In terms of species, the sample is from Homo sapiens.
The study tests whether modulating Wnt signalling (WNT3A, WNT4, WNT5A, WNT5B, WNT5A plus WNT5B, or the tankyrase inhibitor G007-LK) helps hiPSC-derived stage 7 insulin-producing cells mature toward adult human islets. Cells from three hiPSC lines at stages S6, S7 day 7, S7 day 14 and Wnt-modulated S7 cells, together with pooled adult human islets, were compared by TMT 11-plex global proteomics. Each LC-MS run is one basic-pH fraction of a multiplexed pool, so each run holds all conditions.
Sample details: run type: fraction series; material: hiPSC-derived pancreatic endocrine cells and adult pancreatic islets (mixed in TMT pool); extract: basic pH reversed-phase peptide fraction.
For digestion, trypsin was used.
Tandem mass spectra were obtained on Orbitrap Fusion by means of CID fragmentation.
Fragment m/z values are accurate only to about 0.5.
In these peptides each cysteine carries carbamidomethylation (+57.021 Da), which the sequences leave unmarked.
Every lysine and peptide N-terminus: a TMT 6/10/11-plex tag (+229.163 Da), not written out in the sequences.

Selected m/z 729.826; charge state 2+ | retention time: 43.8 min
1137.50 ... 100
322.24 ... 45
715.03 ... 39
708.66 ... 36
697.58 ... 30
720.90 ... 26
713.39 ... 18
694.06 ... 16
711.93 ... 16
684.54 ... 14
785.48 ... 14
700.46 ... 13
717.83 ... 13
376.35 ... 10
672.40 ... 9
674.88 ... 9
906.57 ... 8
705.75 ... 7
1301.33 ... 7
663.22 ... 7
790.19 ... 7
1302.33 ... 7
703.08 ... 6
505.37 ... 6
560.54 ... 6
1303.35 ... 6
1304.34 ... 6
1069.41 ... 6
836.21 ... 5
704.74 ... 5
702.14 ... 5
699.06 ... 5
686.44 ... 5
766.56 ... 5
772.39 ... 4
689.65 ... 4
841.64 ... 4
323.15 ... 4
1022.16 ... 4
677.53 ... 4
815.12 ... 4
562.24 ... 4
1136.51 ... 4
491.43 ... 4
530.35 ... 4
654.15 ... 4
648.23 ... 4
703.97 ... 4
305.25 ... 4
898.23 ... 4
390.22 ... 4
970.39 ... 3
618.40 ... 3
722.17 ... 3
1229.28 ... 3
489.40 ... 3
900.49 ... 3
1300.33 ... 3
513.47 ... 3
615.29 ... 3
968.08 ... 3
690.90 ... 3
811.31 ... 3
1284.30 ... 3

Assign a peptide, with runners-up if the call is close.
CTACNWDFR, 0.99

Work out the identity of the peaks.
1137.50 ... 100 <b_7+>
322.24 ... 45 <y_2+>
715.03 ... 39 <none>
708.66 ... 36 <none>
697.58 ... 30 <none>
720.90 ... 26 <precursor-H2O++>
713.39 ... 18 <none>
694.06 ... 16 <none>
711.93 ... 16 <none>
684.54 ... 14 <none>
785.48 ... 14 <none>
700.46 ... 13 <none>
717.83 ... 13 <none>
376.35 ... 10 <none>
672.40 ... 9 <none>
674.88 ... 9 <none>
906.57 ... 8 <none>
705.75 ... 7 <none>
1301.33 ... 7 <none>
663.22 ... 7 <none>
790.19 ... 7 <none>
1302.33 ... 7 <none>
703.08 ... 6 <none>
505.37 ... 6 <none>
560.54 ... 6 <none>
1303.35 ... 6 <none>
1304.34 ... 6 <none>
1069.41 ... 6 <y_8+>
836.21 ... 5 <none>
704.74 ... 5 <none>
702.14 ... 5 <none>
699.06 ... 5 <none>
686.44 ... 5 <none>
766.56 ... 5 <none>
772.39 ... 4 <none>
689.65 ... 4 <none>
841.64 ... 4 <none>
323.15 ... 4 <none>
1022.16 ... 4 <none>
677.53 ... 4 <none>
815.12 ... 4 <none>
562.24 ... 4 <b_3+>
1136.51 ... 4 <none>
491.43 ... 4 <b_2+>
530.35 ... 4 <none>
654.15 ... 4 <none>
648.23 ... 4 <none>
703.97 ... 4 <none>
305.25 ... 4 <y_2-NH3+>
898.23 ... 4 <none>
390.22 ... 4 <b_1+>
970.39 ... 3 <none>
618.40 ... 3 <none>
722.17 ... 3 <b_4+>
1229.28 ... 3 <none>
489.40 ... 3 <none>
900.49 ... 3 <none>
1300.33 ... 3 <none>
513.47 ... 3 <none>
615.29 ... 3 <none>
968.08 ... 3 <none>
690.90 ... 3 <none>
811.31 ... 3 <none>
1284.30 ... 3 <none>